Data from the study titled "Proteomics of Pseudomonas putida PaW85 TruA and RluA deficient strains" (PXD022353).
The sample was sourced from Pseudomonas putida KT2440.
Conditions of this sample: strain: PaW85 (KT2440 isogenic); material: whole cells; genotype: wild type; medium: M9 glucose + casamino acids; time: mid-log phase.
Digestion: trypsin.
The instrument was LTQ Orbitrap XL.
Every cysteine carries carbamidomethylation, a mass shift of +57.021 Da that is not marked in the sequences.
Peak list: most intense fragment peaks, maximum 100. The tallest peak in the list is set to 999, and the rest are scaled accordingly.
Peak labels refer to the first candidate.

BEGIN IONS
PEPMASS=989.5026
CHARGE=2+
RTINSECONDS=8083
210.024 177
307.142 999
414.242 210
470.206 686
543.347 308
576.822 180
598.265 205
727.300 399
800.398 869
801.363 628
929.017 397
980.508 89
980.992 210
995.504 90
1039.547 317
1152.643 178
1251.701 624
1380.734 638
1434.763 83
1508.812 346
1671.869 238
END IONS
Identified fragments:
307.14 → y2
470.21 → y3
598.27 → y4
727.30 → y5
414.24 → b4
1039.55 → b10
1152.64 → b11
576.82 → b11²⁺
1251.70 → b12
1380.73 → b13
1508.81 → b14
1671.87 → b15
980.51 → precursor-H2O²⁺
980.99 → precursor-NH3²⁺
Call: LSGRPEATVQLVEQYCK (prob. 90%)
Modifications: only the fixed ones
Formula: C85H140N24O28S
Theoretical neutral mass: 1976.9990 Da
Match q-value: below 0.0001
Protein match: Aconitate hydratase (acnA-I, Q88L24)
Protein's organism: Pseudomonas putida
Observed mass: 1976.991 Da
Stretches of unproven order: L1-R4, P5-Q10, C16-K17